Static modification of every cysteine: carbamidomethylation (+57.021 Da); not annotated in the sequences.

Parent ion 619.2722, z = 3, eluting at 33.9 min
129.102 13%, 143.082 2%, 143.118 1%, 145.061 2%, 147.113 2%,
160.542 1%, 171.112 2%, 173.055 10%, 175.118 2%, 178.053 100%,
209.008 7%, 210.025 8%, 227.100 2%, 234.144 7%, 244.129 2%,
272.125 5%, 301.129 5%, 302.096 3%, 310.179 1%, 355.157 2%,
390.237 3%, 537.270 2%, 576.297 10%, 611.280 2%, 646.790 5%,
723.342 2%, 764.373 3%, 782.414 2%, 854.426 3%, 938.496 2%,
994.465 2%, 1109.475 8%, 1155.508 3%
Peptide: GDEVYHFDESTGEGVSK 99%
Mods: none
Chemical formula: C79H114N20O32
Matched intensity: 27%
Source protein: Metallo-dependent hydrolase (RAM_43290, A0A9R0P6J5)
Location: 381-397
Taxon: Amycolatopsis mediterranei
Measured neutral mass: 1854.795 Da
Ions assigned: {"129.102": "y(1)-H2O", "173.055": "b(2)", "576.297": "y(6)", "234.144": "y(2)", "646.790": "y(12)^2", "390.237": "y(4)", "1155.508": "y(11)", "764.373": "y(8)", "302.096": "b(3)", "145.061": "a(2)", "147.113": "y(1)", "244.129": "int GVS"}

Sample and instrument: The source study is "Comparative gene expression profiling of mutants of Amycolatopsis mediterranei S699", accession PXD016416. Sample source (organism): Amycolatopsis mediterranei S699. Sample conditions: material: cells. Proteolysis: trypsin. MS/MS acquired on Q Exactive.